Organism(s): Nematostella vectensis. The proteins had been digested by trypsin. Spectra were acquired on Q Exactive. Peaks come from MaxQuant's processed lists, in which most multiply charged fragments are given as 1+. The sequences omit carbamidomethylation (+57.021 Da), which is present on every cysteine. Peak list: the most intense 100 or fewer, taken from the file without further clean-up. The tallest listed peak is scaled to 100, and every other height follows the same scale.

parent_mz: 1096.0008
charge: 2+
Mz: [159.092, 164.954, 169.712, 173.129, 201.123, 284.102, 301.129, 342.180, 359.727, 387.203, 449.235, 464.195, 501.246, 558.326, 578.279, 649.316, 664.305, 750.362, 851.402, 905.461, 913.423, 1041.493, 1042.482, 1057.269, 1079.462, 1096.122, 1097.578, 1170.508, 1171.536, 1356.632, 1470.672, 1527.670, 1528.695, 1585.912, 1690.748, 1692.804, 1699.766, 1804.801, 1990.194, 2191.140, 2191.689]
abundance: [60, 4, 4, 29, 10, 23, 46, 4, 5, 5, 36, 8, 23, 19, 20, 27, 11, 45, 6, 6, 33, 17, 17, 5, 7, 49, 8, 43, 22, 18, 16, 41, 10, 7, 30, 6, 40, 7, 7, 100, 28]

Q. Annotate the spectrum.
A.
159.092 → imm. W
173.129 → a(2)
201.123 → b(2)
301.129 → internal WN
387.203 → b(3)
449.235 → y(5)
464.195 → internal WNY
501.246 → b(4)
578.279 → y(6)
649.316 → y(7)
664.305 → b(5)
750.362 → y(8)
913.423 → y(9)
1041.493 → y(10)
1356.632 → y(13)
1470.672 → y(14)
1690.748 → y(16)
1804.801 → y(17)

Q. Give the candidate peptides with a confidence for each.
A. TVWNYGNSVEQYTAEGGTSK (confidence 0.99)

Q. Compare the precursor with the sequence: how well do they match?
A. +0.2 ppm, based on a calculated m/z of 1096.0005.

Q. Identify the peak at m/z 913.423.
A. m/z 913.423 corresponds to y(9), i.e. the last 9 residues (YTAEGGTSK), charge 1+.

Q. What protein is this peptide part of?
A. Argininosuccinate lyase (NEMVEDRAFT_v1g172052, A7SM51), residues 409 to 428.